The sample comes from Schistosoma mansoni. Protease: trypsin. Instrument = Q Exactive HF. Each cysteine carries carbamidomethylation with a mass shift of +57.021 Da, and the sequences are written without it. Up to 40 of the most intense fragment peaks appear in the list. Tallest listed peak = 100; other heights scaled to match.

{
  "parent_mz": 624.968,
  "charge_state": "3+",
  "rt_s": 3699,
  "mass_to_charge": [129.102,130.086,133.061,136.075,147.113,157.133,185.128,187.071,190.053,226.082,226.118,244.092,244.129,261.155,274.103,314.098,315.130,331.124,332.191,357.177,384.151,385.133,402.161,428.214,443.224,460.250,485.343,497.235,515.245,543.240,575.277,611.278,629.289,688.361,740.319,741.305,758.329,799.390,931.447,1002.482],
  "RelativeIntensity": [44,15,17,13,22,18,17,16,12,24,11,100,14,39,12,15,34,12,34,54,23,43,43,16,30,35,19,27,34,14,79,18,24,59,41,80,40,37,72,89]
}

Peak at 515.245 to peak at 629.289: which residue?
The spacing of 114.044 matches asparagine (N), whose residue mass is 114.043.

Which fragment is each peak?
  147.113 y1 +K
  261.155 y2 +N
  332.191 y3 +A
  460.250 y4 +Q
  575.277 y5 +D
  688.361 y6 +L
  931.447 y8 +DQ
  1002.482 y9 +A
  331.124 b3 +QSD
  402.161 b4 +A
  515.245 b5 +I
  629.289 b6 +N
  758.329 b7 +E
  129.102 y1-H2O
  130.086 y1-NH3
  244.129 y2-NH3
  443.224 y4-NH3
  799.390 y7-NH3
  314.098 b3-NH3
  384.151 b4-H2O
  385.133 b4-NH3
  497.235 b5-H2O
  611.278 b6-H2O
  740.319 b7-H2O
  741.305 b7-NH3
  157.133 int. AI-CO
  185.128 int. AI
  187.071 int. DA
  226.082 int. NE-H2O
  244.092 int. NE
  274.103 int. SDA
  315.130 int. ADQ
  357.177 int. INE
  428.214 int. AINE

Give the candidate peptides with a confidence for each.
QSDAINELADQLDQANK (confident)

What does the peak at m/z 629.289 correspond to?
The m/z 629.289 peak is b6, meaning the first 6 residues (QSDAIN), charge 1+.

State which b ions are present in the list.
b3, b4, b5, b6 and b7.

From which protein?
Paramyosin (A0A3Q0KIP4), residues 1182 to 1198; the same sequence is also encoded elsewhere (other genes: 3).

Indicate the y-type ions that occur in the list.
y1, y2, y3, y4, y5, y6, y8 and y9.